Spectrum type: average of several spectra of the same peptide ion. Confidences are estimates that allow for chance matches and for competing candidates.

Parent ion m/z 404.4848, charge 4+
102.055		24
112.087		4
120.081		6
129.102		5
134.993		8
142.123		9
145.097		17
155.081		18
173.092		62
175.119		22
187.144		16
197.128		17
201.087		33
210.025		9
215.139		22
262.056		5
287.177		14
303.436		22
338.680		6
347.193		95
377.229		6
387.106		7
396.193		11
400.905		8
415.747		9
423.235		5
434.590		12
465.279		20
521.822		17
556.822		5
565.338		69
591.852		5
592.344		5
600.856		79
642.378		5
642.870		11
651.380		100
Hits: {"AEITASLVKELRER": "high, 99%"}
Taxon: Escherichia coli
Order not shown by the fragments: A1-E2, K9-E10, L11-E13
Peak annotations:
* 102.055 = immonium E
* 112.087 = immonium R-NH3
* 173.092 = a(2)
* 175.119 = y(1)
* 187.144 = int. IT-CO
* 197.128 = int. IT-H2O
* 201.087 = b(2)
* 215.139 = int. IT
* 287.177 = y(4)++
* 377.229 = y(9)+++
* 400.905 = y(10)+++
* 415.747 = y(6)++
* 434.590 = y(11)+++
* 465.279 = y(7)++
* 521.822 = y(8)++
* 556.822 = y(9)-NH3++
* 565.338 = y(9)++
* 591.852 = y(10)-H2O++
* 592.344 = y(10)-NH3++
* 600.856 = y(10)++
* 642.378 = y(11)-H2O++
* 642.870 = y(11)-NH3++
* 651.380 = y(11)++

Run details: Sample origin: Escherichia coli. Which fragmentation method? HCD.